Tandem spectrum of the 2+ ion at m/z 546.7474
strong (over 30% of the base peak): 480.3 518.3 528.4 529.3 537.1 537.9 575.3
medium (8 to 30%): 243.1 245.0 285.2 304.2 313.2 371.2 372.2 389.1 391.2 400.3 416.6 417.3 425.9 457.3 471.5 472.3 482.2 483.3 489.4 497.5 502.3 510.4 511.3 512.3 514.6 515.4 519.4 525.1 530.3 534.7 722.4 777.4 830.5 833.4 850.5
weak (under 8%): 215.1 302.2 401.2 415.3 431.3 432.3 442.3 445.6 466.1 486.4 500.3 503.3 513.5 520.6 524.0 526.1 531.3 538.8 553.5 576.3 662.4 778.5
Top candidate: LEQM[Oxidation]PSKED
Confidence: 99%
Next best: -
Elemental formula: C44H73N11O19S
Monoisotopic mass: 1091.4805 Da
Protein's organism: Homo sapiens
Measured neutral mass: 1091.480 Da
Labelled peaks:
mz,ion
215.1,a(2)
243.1,b(2)
371.2,b(3)
391.2,y(3)
425.9,y(7)²⁺
480.3,b(8)²⁺
500.3,b(4)-H2O
518.3,b(4)
519.4,b(4)+i
537.9,p-H2O²⁺
575.3,y(5)
576.3,y(5)+i
722.4,y(6)
830.5,b(7)
833.4,y(7)-NH3
850.5,y(7)

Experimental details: Origin (species): Homo sapiens. Sample conditions: strain: HEK293T; material: cells; treatment: bait: MALAT1-targeting guide RNA; method: CARPID proximity labelling, LC-MS/MS. For digestion, trypsin was used. Fragment m/z values are accurate only to about 0.5.